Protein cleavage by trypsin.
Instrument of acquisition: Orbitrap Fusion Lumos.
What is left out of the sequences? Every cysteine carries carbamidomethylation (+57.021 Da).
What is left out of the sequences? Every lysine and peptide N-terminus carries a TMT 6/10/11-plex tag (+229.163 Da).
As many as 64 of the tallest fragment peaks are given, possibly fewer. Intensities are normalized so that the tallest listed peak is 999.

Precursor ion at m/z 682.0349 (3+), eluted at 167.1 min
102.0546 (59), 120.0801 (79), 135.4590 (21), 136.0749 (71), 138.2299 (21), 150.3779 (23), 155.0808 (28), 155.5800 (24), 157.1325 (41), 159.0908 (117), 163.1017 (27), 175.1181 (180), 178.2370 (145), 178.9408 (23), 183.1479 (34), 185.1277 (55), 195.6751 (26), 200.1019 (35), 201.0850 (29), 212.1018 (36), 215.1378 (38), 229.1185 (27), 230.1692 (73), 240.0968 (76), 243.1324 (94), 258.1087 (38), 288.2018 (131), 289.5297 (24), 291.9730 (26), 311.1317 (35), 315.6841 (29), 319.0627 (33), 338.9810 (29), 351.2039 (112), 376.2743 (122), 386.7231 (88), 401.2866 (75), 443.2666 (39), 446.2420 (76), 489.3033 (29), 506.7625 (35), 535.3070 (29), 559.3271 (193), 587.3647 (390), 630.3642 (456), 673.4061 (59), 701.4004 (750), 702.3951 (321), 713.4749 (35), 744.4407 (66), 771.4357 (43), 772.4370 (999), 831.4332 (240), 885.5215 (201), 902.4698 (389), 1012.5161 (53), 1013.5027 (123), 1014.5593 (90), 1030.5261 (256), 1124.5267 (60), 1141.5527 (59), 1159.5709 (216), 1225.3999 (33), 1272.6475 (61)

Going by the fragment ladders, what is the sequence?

Precursor: m/z 682.0349; charge: 3+; neutral mass: 2043.083 Da.

y ladder, read from the C-terminal end, beginning with water plus a proton (19.018):
y1 175.1181: +156.1003 = R
y2 288.2018: +113.0837 = L/I
y3 401.2866: +113.0848 = L/I
y4 587.3647: +186.0781 = W
y5 702.3951: +115.0304 = D
y6 831.4332: +129.0381 = E
y7 902.4698: +71.0366 = A
y8 1030.5261: +128.0563 = Q
y9 1159.5709: +129.0448 = E
y10 1272.6475: +113.0766 = L/I
Gap between the last y ion and the whole peptide (MH+): 771.44 = unidentified residues

b ions, from the N-terminus, starting at a proton (1.007):
b2 446.2420: +445.2347 = a gap that fits D + T, or E + S, after taking off the terminal +229.16 (order open)
b3 559.3271: +113.0851 = L/I
b4 630.3642: +71.0371 = A
b5 701.4004: +71.0362 = A
b6 772.4370: +71.0366 = A
b7 885.5215: +113.0845 = L/I
b8 1014.5593: +129.0378 = E

Sequence with mass gaps: {445.2347}LAAALEQAEDWLLR. Read L as L or I.

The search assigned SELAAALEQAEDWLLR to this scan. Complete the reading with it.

(tmt)-SE weighs 445.238, for the gap of 445.2347.
Peptide mass: 2043.084 Da (calculated).

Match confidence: secure
What each peak is: y1 = 175.12, y2 = 288.20, y3 = 401.29, y4 = 587.36, y5 = 702.40, y6 = 831.43, y7 = 902.47, y8 = 1030.53, y9 = 1159.57, y10 = 1272.65, b2 = 446.24, b3 = 559.33, b4 = 630.36, b5 = 701.40, b6 = 772.44, b7 = 885.52, b8 = 1014.56, y8-H2O = 1012.52, y8-NH3 = 1013.50, y8-H2O(2+) = 506.76, y9-H2O = 1141.55, a5 = 673.41, a6 = 744.44, LA-CO internal = 157.13, LA internal = 185.13, QA internal = 200.10, AE internal = 201.09, EL-CO internal = 215.14, EQ-H2O internal = 240.10, EL internal = 243.13, EQ internal = 258.11, Imm-E = 102.05, Imm-W = 159.09, intact tag = 230.17